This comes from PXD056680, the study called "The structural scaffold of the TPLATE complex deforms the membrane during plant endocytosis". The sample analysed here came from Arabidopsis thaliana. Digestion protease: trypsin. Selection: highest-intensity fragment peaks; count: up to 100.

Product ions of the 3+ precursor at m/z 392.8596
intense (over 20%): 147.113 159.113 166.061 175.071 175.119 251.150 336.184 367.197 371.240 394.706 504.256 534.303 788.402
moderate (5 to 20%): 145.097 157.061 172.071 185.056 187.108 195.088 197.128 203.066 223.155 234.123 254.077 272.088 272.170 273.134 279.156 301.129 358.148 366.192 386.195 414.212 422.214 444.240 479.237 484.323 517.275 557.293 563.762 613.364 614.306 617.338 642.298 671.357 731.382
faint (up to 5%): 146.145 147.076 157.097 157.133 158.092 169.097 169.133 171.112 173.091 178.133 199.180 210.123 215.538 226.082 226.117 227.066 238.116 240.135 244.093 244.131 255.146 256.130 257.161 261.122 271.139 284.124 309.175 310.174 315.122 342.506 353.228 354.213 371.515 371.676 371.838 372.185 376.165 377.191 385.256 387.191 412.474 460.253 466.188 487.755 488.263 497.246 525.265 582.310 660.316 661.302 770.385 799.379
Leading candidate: DSSVGNLHGYK, probability 0.99
Molecular formula: C50H77N15O18 | Theoretical neutral mass: 1175.5571 Da | Error: -0.1 ppm | Precursor neutral mass: 1175.557 Da
Marked peaks: 147.076 y2-NH3++, 147.113 y1, 175.071 a2, 185.056 b2-H2O, 203.066 b2, 226.117 int(SVG-H2O), 244.131 int(SVG), 271.139 int(VGN), 272.088 b3-H2O, 309.175 y5++, 310.174 y2, 358.148 int(HGY), 366.192 y6++, 367.197 y3, 386.195 y7-NH3++, 394.706 y7++, 422.214 int(GNLH), 444.240 y8++, 487.755 y9++, 504.256 y4, 617.338 y5, 731.382 y6, 788.402 y7